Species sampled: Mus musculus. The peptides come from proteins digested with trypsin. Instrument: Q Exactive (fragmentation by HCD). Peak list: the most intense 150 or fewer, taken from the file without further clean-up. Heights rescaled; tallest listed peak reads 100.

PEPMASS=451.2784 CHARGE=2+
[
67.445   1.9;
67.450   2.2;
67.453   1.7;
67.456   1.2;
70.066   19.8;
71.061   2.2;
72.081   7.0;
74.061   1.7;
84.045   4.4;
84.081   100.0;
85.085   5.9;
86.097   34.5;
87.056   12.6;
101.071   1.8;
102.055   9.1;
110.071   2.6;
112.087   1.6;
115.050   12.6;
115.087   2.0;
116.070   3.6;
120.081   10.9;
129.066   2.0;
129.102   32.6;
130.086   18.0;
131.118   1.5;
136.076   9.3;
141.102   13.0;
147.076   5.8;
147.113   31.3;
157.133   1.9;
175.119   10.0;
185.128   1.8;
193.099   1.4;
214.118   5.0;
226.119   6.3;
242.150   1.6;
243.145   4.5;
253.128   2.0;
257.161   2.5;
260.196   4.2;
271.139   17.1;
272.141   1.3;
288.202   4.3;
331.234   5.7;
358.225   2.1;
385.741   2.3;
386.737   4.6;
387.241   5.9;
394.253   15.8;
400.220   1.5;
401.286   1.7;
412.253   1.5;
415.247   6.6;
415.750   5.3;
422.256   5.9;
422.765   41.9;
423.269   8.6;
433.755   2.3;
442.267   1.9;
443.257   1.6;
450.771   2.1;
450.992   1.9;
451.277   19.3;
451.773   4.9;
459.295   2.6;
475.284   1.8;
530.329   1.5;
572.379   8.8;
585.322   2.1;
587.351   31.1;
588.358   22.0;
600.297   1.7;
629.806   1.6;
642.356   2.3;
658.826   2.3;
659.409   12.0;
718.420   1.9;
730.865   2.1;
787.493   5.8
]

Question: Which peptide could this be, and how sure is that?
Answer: K(+114.04)SLQAIK 99%

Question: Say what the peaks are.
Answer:
immonium K-NH3	84.081
immonium L/I	86.097
y1-H2O+	129.102
y1+	147.113
parent++	451.277
y1-NH3+	130.086
y6+	659.409
y5+	572.379
immonium K-NH3 isotope	85.085
y3+	331.234
immonium Q-NH3	84.045
y2+	260.196
y4+	459.295
b5+	642.356
parent-H2O++	442.267
immonium Q	101.071
b3+	443.257
internal SLQA	400.220

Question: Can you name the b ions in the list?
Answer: b3 and b5.

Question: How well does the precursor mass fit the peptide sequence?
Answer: The deviation from the calculated m/z of 451.2769 is +3.3 ppm.

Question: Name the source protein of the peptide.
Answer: WASH complex subunit 4 (Washc4, Q3UMB9), residues 378 to 384.

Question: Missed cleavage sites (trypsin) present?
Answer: The peptide contains none.